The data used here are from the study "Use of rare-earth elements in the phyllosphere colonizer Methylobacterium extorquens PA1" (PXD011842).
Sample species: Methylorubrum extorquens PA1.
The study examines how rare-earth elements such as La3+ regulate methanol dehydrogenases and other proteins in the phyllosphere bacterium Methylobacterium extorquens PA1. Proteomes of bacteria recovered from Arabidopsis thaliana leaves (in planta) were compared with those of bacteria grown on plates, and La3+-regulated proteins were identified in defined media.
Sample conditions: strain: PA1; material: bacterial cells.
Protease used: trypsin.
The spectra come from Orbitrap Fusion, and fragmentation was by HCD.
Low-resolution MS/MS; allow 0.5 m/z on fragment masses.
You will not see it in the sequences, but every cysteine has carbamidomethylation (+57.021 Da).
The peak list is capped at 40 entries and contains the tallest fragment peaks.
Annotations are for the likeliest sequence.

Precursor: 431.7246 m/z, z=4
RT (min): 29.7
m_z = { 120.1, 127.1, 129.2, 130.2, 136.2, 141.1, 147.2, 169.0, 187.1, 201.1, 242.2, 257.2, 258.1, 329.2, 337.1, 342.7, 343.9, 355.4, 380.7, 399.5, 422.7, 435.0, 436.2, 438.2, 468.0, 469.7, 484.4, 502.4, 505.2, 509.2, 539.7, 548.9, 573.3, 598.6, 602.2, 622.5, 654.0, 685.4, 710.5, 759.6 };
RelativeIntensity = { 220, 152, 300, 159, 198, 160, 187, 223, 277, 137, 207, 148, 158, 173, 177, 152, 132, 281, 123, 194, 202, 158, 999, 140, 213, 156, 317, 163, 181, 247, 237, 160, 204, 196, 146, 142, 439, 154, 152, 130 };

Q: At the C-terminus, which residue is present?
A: K, that is, lysine.

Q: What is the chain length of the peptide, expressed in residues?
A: Its length is 15 residues.

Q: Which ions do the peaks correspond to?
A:
147.2 → y1 +K
438.2 → y3 +YQ
509.2 → y4 +A
622.5 → y5 +L
759.6 → y6 +H
484.4 → y8++ +HA
548.9 → y9++ +E
598.6 → y10++ +V
399.5 → y10+++
187.1 → b2 +EG
129.2 → y1-H2O
257.2 → y2-H2O
169.0 → b2-H2O
136.2 → imm. Y

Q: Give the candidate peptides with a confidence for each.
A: {"EGTLQVEHAHLAYQK": "confident"}